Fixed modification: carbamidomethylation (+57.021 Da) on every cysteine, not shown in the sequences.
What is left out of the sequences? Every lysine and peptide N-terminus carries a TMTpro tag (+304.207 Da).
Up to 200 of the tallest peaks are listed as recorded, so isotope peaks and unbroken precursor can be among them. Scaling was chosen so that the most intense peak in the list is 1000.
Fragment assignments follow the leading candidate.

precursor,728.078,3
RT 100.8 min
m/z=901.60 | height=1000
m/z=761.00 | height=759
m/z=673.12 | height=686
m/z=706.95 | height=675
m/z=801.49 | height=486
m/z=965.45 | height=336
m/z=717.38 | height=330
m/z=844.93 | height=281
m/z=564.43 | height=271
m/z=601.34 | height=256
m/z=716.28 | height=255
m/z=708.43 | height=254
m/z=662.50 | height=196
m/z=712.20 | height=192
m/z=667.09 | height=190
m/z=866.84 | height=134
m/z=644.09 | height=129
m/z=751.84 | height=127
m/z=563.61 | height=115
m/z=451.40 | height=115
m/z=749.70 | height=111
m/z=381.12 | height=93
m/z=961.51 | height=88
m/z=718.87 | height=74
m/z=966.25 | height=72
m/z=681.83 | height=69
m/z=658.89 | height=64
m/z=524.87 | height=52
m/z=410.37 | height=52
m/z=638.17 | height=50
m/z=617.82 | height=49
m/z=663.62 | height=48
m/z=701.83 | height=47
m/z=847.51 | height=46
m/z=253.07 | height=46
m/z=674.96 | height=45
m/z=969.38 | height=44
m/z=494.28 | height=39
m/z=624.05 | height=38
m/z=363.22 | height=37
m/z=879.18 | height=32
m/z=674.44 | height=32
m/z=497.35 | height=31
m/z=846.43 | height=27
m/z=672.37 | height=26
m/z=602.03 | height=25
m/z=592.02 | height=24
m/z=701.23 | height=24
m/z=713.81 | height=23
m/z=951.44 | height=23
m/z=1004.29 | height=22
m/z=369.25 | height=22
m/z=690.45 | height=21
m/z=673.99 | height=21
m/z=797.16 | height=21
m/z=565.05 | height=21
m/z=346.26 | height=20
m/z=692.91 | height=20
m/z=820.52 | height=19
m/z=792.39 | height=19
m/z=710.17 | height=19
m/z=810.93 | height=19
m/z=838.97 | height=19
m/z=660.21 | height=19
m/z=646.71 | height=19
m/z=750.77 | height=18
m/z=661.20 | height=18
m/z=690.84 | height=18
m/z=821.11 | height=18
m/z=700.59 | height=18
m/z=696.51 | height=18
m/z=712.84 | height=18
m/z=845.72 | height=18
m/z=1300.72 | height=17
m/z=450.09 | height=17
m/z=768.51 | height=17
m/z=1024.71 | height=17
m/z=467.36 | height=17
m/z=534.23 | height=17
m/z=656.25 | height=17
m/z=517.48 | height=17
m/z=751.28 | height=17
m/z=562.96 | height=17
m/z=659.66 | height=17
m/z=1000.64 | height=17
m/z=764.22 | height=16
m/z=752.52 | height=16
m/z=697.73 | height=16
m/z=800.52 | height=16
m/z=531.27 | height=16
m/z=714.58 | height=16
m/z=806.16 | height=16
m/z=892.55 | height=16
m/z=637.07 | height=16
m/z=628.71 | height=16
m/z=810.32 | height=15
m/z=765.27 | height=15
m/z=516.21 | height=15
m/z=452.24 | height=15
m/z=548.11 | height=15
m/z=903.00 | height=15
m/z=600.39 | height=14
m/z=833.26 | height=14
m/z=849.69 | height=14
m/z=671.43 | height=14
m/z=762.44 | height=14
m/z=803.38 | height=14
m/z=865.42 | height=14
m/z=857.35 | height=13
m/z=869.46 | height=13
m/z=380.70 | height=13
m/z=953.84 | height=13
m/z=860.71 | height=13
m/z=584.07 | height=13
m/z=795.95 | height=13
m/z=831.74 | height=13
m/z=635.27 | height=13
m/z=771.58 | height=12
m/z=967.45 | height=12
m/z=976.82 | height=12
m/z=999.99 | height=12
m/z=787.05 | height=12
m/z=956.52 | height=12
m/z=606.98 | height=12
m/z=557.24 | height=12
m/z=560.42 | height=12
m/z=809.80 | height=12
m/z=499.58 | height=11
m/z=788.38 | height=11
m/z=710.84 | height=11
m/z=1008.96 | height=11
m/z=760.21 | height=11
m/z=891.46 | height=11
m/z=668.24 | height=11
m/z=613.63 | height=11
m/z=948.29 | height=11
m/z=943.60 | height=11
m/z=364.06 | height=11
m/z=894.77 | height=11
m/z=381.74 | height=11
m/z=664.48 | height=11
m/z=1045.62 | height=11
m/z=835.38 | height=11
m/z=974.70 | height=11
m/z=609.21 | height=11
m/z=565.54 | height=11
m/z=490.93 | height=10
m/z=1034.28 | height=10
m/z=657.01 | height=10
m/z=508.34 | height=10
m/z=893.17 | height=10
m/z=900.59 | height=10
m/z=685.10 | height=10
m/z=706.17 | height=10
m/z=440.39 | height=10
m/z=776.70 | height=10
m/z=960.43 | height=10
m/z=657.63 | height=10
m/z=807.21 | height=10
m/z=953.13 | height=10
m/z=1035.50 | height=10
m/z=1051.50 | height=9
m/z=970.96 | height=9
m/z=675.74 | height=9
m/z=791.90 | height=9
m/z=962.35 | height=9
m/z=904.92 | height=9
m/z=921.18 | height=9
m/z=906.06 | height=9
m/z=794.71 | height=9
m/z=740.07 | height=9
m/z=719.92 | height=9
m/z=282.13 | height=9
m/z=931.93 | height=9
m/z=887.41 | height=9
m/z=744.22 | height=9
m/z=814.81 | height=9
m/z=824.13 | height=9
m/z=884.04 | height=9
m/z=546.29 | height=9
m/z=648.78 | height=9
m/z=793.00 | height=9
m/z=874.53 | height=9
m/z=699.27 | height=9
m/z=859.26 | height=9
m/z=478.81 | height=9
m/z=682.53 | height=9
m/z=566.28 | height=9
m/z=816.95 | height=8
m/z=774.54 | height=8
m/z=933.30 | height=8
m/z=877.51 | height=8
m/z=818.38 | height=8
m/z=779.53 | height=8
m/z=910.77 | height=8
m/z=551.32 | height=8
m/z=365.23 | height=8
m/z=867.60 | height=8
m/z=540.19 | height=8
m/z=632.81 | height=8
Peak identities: 253.07: y2 | 381.12: y3 | 494.28: y4 | 662.50: y6 | 749.70: y7 | 717.38: b8 2+ | 761.00: b9 2+ | 844.93: b11 2+ | 901.60: b12 2+ | 965.45: b13 2+ | 363.22: y3-H2O | 673.12: b7-H2O 2+ | 708.43: b8-H2O 2+ | 364.06: y3-H2O isotope | 663.62: y6 isotope | 750.77: y7 isotope
Proposed peptide: KPVDWGAASPAIQSF
Probability: 0.99
Modifications: only the fixed ones; Chemical formula: C89[13C]14H158N20[15N]4O27; Matched intensity: 42%; Protein match: Gamma-crystallin S (Crygs, O35486); Location: 159-173; Species: Mus musculus; Precursor neutral mass: 2181.212 Da; Peptide ends: one end was not made by the enzyme; Residues whose order the peaks leave open: K1-A8, P10-A11, S14-F15

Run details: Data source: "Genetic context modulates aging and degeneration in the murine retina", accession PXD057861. Derived from Mus musculus. Recorded for this sample: material: retina; mixed conditions: nine mouse strains at 4, 12 and 18 months, both sexes, plus pooled carrier channel. The protease here was trypsin. Measured on Orbitrap Eclipse (CID). Low-resolution MS/MS; allow 0.5 m/z on fragment masses.